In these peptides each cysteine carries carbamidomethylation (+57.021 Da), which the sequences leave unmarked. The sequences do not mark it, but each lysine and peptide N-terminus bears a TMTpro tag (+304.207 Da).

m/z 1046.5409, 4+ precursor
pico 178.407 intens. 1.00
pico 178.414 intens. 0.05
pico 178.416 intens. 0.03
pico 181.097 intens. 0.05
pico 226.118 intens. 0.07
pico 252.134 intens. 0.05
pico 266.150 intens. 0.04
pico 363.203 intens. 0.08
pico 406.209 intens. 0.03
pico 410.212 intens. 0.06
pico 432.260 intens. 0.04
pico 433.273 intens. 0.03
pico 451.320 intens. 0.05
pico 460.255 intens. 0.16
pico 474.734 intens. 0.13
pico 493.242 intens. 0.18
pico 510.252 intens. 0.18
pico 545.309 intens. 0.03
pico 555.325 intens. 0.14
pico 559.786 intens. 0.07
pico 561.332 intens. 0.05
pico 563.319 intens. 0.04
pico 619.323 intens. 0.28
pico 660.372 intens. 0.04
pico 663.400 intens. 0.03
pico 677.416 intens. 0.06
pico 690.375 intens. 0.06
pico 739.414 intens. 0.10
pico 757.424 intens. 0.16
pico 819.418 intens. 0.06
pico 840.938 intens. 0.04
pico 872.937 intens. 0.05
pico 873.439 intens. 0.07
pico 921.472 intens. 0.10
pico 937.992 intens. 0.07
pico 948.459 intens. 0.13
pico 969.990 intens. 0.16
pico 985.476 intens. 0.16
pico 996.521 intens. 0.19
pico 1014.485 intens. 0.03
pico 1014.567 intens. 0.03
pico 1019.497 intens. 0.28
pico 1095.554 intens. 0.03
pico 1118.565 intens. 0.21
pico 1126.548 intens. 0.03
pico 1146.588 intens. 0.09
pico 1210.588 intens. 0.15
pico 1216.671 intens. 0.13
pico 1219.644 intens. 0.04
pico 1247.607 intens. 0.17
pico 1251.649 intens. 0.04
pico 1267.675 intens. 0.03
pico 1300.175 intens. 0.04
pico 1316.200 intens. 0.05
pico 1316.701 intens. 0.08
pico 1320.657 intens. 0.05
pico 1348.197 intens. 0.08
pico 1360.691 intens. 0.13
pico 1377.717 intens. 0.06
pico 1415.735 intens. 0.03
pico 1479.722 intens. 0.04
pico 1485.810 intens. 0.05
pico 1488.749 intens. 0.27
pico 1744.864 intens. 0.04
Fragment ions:
619.323  y5
985.476  y9
493.242  y9++
1210.588  y11
1479.722  y14
1744.864  y17
872.937  y17++
921.472  y18++
969.990  y19++
1348.197  y27++
433.273  b1
561.332  b2
690.375  b3
819.418  b4
948.459  b5
1019.497  b6
1118.565  b7
1247.607  b8
1360.691  b9
1488.749  b10
555.325  y5-CH4SO
1146.588  y11-CH4SO
1415.735  y14-CH4SO
840.938  y17-CH4SO++
937.992  y19-CH4SO++
1316.200  y27-CH4SO++
226.118  QP internal
252.134  PPG internal
266.150  PPA internal
363.203  PPPA internal
460.255  PPPPA internal
563.319  PPAPLS internal
873.439  y17++ M+1
1316.701  y27-CH4SO++ M+1
Ranked matches:
#1 QQEEEAVELQPPPPAPLSPPPPAPTAPQPPGDPLM[+15.9949]SR	0.90
Chemical formula: C180[13C]7H293N45[15N]2O59S; Calculated mass: 4182.1268 Da; Error: +1.8 ppm; Backbone bonds with an ion: 17 of 36; Protein match: Phostensin (PPP1R18, Q6NYC8); Protein positions: 415-451; Organism: Homo sapiens; Measured neutral mass: 4182.134 Da; Residues whose order the peaks leave open: P11-S18, P21-A23, P24-A26, P27-Q28, P29-D32, P33-R37

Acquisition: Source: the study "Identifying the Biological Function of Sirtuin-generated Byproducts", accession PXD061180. The biological material was derived from Homo sapiens. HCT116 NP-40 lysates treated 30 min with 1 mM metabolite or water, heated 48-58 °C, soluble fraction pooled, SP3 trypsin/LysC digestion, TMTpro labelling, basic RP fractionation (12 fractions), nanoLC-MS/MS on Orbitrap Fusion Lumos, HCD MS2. Conditions of this sample: strain: HCT116; material: cell lysate; extract: soluble fraction after 48-58 °C heat gradient; multiplexed treatments: water control, O-acetyl-ADP-ribose, ADP-ribose, nicotinamide, NAD, AMP (1 mM each). Cleavage enzyme: trypsin. Recorded with HCD fragmentation (instrument: Orbitrap Fusion Lumos).